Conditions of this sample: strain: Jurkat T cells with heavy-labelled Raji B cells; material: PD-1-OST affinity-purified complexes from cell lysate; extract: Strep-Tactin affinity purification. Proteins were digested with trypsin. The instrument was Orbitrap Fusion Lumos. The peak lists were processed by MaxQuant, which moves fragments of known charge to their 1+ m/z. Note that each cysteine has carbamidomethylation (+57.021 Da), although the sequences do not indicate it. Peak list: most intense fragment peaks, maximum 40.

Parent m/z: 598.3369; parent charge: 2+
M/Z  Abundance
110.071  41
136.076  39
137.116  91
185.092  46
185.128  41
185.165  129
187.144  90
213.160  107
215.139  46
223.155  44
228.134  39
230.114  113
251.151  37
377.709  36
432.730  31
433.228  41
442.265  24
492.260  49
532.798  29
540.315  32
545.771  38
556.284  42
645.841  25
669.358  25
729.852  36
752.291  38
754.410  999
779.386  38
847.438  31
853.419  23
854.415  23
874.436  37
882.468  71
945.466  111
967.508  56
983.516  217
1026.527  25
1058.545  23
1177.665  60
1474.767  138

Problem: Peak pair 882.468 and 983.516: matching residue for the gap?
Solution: Here the gap is 101.048, a match for threonine (T) with its residue mass of 101.048.

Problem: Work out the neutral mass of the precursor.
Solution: Applying (m/z − 1.00728) × 2 yields 1194.659 Da.

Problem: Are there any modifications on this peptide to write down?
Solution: Yes. Modification(s): a heavy SILAC label on R11.

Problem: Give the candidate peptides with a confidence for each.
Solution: VLTQPSQSAVR[Label:13C(6)15N(4)]
Conf.: 0.99

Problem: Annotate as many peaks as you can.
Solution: 185.09: int PS, 185.13: y1, 185.17: a2, 187.14: int LT-CO, 213.16: b2, 215.14: int LT, 230.11: int TQ, 377.71: y7++, 432.73: y8-H2O++, 433.23: y8-NH3++, 442.27: b4, 492.26: y9++, 754.41: b7, 882.47: y8, 983.52: y9

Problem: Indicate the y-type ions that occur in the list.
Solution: y1, y7, y8 and y9.

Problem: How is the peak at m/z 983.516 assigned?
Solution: Ion: y9. m/z: 983.516. Corresponds to the last 9 residues (TQPSQSAVR), charge 1+.

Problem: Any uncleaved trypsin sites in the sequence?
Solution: Zero missed sites.

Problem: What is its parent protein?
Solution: Conserved oligomeric Golgi complex subunit 5 (COG5, Q9UP83), residues 299 to 309.